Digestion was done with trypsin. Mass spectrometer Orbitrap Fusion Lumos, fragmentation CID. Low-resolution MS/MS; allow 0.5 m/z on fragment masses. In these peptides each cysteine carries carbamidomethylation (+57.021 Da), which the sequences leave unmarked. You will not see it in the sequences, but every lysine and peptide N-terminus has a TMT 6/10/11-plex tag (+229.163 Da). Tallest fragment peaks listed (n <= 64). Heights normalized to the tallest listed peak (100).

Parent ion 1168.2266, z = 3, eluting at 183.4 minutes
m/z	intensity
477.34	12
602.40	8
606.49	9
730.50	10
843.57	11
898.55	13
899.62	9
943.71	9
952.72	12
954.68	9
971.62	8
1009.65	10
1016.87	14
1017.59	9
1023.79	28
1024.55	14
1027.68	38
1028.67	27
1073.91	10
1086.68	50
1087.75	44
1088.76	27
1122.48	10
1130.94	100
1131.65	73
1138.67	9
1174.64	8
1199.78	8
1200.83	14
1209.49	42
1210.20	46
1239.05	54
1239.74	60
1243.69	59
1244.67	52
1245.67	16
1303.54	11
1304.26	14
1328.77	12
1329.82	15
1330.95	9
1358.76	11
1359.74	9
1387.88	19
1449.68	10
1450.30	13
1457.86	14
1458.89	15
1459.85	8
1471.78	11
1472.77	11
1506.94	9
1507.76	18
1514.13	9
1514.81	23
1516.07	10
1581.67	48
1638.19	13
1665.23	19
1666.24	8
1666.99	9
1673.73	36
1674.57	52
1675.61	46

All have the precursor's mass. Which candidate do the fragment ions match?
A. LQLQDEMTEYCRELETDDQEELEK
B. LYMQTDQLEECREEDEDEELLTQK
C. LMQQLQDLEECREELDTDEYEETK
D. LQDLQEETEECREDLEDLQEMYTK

The answer is C.

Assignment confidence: high
Explained peaks: y2 at 477.34; b3 at 602.40; y3 at 606.49; b4 at 730.50; b5 at 843.57; y5 at 898.55; y5+i at 899.62; b6-NH3 at 954.68; b6 at 971.62; y6-H2O at 1009.65; b14²⁺ at 1016.87; y14²⁺ at 1023.79; y6 at 1027.68; y6+i at 1028.67; b7 at 1086.68; b16²⁺ at 1130.94; b8 at 1199.78; y17²⁺ at 1209.49; b18²⁺ at 1239.05; y8 at 1243.69; y8+i at 1244.67; b19²⁺ at 1303.54; b9 at 1328.77; y9 at 1358.76; y9+i at 1359.74; b10 at 1457.86; b10+i at 1458.89; y10 at 1471.78; y10+i at 1472.77; b22²⁺ at 1514.13